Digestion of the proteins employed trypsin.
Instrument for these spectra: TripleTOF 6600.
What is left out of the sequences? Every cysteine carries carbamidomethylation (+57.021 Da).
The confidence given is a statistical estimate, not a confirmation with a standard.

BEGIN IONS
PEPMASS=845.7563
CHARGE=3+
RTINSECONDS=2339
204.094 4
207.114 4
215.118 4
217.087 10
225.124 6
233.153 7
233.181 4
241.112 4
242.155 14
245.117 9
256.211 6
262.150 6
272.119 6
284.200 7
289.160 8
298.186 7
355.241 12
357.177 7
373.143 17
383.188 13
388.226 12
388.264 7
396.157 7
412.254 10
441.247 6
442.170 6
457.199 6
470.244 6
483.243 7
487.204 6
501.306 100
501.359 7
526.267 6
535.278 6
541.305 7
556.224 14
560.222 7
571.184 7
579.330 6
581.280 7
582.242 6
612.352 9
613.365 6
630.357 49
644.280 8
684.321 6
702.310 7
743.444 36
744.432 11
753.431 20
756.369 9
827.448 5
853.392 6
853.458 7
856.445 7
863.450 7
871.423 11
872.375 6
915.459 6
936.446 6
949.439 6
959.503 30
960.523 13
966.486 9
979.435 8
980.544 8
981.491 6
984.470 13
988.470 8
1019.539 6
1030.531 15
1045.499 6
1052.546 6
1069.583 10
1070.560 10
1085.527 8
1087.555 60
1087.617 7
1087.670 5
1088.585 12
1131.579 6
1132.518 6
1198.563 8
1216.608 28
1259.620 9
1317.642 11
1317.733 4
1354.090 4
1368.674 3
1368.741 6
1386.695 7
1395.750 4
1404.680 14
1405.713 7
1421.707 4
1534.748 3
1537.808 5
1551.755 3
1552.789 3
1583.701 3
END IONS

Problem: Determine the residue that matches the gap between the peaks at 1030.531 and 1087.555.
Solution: Gap: 57.024 | Match: glycine (G) | Residue mass: 57.021

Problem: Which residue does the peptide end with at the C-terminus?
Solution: Arginine, written R.

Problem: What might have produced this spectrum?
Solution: GLLQSDQELFSTEGADTIEIVNR
Match probability: 99%

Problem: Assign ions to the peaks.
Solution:
a3	256.211
b3	284.200
y2	289.160
y3	388.226
b4	412.254
y4	501.306
y10-H2O²⁺	535.278
y5-H2O	612.352
y5-H2O M+1	613.365
y5	630.357
y6	743.444
y7-NH3	827.448
b8-H2O	853.392
b8	871.423
y8	959.503
b9-H2O	966.486
b9	984.470
y9	1030.531
y10-H2O	1069.583
y10-NH3	1070.560
y10	1087.555
b10	1131.579
y11-H2O	1198.563
y11	1216.608
y12	1317.642
y13-H2O	1386.695
y13	1404.680
y14-NH3	1534.748
y14	1551.755

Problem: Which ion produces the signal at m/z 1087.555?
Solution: The peak at m/z 1087.555 is the ion y10, which here means the last 10 residues (GADTIEIVNR), charge 1+.

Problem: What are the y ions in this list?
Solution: y2, y3, y4, y5, y6, y8, y9, y10, y11, y12, y13 and y14.